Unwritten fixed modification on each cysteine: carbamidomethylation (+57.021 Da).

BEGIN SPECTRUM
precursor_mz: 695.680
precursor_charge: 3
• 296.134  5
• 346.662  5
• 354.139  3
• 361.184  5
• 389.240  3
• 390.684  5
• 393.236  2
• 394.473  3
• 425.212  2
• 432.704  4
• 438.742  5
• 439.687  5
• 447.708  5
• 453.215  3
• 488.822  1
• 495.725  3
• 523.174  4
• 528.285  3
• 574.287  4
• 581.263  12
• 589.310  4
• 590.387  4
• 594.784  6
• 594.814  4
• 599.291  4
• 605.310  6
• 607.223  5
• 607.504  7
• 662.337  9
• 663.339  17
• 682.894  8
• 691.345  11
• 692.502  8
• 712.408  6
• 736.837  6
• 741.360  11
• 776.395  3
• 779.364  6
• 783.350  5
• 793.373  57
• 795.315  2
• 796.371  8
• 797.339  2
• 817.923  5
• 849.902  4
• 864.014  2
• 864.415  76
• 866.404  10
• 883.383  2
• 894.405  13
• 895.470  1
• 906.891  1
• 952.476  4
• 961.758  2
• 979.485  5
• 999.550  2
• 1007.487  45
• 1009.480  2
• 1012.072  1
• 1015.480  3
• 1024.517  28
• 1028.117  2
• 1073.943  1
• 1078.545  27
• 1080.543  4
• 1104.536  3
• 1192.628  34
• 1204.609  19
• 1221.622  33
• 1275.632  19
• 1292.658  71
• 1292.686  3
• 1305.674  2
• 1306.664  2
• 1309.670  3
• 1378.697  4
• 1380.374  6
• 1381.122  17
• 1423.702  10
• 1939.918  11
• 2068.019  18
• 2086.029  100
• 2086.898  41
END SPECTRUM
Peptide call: HSEVQQANLK(+86.04)AMGDTEIK [fairly confident]
Intensity explained: 46%
Protein: Coatomer subunit beta' (Copb2, O55029)
Position in protein: 319-336
Taxon: Mus musculus
Identified fragments:
864.42	y_8
1292.66	b_11
793.37	y_7
1007.49	b_9
1221.62	b_10
1078.55	y_9
1275.63	b_11-NH3
1204.61	b_10-NH3
894.41	b_8
581.26	b_5
1423.70	b_12
662.34	y_6
605.31	y_5
390.68	b_7^2+
447.71	b_8^2+
432.70	y_8^2+
453.22	b_4
389.24	y_3
354.14	b_3
425.21	a_4
1305.67	y_11

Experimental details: The sample material stems from Mus musculus. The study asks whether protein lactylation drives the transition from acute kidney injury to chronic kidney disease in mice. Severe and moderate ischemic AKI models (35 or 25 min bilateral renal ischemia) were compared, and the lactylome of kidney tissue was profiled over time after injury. The sample: material: kidney. Cleavage enzyme: trypsin. Spectrometer: timsTOF Pro. The peak lists were processed by MaxQuant, which moves fragments of known charge to their 1+ m/z.